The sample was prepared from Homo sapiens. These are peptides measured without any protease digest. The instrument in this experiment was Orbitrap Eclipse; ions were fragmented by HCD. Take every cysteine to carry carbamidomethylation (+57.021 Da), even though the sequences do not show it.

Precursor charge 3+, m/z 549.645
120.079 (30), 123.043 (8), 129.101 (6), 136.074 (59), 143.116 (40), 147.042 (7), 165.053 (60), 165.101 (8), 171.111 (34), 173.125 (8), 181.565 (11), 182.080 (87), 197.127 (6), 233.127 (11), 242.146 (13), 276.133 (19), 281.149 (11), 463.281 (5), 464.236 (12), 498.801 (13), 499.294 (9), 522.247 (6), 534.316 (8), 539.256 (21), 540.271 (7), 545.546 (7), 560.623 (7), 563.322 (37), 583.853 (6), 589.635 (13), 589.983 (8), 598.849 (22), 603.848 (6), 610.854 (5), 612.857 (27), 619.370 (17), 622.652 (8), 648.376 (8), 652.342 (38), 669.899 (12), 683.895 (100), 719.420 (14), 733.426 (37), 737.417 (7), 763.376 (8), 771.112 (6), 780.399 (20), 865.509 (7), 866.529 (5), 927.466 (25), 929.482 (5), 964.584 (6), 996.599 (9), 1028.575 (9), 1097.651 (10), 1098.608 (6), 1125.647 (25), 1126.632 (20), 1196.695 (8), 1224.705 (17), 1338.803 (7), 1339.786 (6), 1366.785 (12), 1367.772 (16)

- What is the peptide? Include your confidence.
  GLAPYKLRPVAAEVY (high, 99%)

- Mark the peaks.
  136.07 imm. Y; 143.12 a2; 171.11 b2; 182.08 y1; 197.13 int(PV); 242.15 b3; 281.15 y2; 498.80 b9(2+); 583.85 b11(2+); 610.85 b12-17(2+); 619.37 b12(2+); 683.90 b13(2+); 733.43 b14(2+); 996.60 b9; 1366.79 b13

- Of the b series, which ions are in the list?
  b2, b3, b9, b11, b12, b13 and b14.

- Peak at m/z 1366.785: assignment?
  What appears at m/z 1366.785 is b13, namely the first 13 residues (GLAPYKLRPVAAE), charge 1+.